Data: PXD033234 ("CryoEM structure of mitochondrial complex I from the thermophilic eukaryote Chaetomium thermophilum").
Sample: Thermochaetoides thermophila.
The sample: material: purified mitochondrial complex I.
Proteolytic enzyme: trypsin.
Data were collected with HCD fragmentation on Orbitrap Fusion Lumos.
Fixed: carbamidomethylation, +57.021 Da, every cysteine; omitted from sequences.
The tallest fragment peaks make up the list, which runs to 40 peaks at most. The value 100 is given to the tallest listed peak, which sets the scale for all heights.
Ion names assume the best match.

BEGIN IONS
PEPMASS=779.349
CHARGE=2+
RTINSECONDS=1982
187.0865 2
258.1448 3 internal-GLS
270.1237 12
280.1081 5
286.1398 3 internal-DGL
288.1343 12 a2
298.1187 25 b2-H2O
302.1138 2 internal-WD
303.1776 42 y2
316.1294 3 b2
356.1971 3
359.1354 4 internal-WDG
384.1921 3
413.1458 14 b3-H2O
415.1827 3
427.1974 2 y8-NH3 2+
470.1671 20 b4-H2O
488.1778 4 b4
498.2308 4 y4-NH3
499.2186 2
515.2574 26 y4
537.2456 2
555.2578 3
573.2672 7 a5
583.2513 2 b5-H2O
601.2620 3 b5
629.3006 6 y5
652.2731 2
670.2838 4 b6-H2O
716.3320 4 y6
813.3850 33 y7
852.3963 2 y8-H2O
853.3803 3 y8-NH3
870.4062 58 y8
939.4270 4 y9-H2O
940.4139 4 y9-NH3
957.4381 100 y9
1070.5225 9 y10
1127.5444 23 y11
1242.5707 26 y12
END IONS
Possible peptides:
1. EWDGLSGPSNPDQR: secure
PTMs: none | Chemical formula: C65H96N20O25 | Bonds covered: 10 of 13 | Neutral mass: 1556.683 Da | Stretches of unproven order: E1-W2, P11-D12, Q13-R14